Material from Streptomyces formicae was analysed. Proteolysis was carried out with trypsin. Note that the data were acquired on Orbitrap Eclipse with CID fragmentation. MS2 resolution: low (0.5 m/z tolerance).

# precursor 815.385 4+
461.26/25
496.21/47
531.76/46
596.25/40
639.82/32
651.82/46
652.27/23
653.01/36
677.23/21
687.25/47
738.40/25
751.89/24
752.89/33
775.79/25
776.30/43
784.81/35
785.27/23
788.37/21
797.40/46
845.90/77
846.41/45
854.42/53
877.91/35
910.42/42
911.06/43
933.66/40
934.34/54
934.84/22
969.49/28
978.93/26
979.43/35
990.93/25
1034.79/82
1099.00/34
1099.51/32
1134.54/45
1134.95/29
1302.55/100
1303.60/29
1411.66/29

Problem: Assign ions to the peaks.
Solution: y5 461.26; b5(2+) 496.21; b6(2+) 531.76; b7(2+) 596.25; b8(2+) 639.82; y13(2+) 651.82; y7 677.23; b17(3+) 751.89; b10(2+) 752.89; y15-H2O(2+) 775.79; y8 776.30; y15(2+) 784.81; b11(2+) 788.37; b4 854.42; y17(2+) 877.91; b13(2+) 910.42; b22(3+) 933.66; y18(2+) 934.34; b14(2+) 979.43; y19(2+) 990.93; y20(2+) 1034.79; y21(2+) 1099.00; y22(2+) 1134.95; y13 1302.55; y13 13C 1303.60

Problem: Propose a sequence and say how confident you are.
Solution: {"[+304.2071]-WYAEHAESLLADEHPAQDDVTDSGAAR": "secure"}

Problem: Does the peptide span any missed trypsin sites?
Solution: Zero.